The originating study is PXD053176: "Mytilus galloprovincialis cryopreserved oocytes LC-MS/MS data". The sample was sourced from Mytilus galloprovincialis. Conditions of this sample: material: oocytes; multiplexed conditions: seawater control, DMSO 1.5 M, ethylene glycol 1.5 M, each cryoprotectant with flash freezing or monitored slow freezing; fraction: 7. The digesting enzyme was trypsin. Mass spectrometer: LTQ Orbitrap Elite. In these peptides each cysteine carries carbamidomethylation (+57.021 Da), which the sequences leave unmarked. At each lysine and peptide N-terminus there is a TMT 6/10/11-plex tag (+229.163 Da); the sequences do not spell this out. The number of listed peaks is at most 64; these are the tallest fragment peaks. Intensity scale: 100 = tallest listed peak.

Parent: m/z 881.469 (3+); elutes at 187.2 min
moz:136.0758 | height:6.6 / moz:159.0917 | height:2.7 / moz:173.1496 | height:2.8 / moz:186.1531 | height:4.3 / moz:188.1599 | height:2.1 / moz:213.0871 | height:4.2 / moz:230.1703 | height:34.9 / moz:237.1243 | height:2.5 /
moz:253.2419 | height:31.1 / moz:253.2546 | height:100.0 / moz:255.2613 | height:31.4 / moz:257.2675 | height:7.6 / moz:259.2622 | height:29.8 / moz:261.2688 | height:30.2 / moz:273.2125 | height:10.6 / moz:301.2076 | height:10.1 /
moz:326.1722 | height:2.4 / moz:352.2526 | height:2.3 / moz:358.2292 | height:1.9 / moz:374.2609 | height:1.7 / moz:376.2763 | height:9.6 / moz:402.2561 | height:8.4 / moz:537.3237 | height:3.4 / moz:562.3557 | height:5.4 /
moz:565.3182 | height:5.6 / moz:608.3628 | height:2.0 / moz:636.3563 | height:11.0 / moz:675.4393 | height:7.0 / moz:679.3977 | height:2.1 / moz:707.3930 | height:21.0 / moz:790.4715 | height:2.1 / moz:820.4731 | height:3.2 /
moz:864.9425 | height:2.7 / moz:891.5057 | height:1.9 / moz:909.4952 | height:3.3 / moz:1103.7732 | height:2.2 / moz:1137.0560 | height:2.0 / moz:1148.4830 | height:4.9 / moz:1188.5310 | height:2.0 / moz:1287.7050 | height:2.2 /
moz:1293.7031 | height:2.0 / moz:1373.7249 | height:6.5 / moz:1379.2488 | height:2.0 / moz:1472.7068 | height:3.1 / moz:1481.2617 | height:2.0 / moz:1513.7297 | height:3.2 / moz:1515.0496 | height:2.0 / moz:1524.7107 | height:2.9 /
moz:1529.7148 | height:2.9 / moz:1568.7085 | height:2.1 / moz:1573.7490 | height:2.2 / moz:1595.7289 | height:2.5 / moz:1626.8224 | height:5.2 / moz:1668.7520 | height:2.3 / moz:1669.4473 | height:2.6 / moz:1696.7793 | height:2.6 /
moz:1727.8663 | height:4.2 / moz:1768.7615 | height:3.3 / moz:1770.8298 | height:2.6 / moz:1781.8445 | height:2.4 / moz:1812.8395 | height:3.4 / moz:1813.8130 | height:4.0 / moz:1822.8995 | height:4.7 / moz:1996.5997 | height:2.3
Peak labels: 376.2763 = y1 +K, 562.3557 = y2 +W, 675.4393 = y3 +L, 909.4952 = y5 +PD[+21.9819], 1373.7249 = y9, 301.2076 = b1 +A, 402.2561 = b2 +T, 565.3182 = b3 +Y, 636.3563 = b4 +A, 707.3930 = b5 +A, 820.4731 = b6 +I, 891.5057 = b7 +A, 273.2125 = a1, 374.2609 = a2, 537.3237 = a3, 608.3628 = a4, 679.3977 = a5, 136.0758 = imm(Y), 159.0917 = imm(W), 230.1703 = tag ion
Proposed sequence: ATYAAIANTYSYLTPDLWK, carrying a sodium ion in place of a proton (+21.982 Da) at an undetermined site
Assignment confidence: 90%
Alternative assignments: none
Source protein: Small ribosomal subunit protein uS5 (MGAL_10B072750, A0A8B6HN22); Species: Mytilus galloprovincialis; Observed mass: 2641.385 Da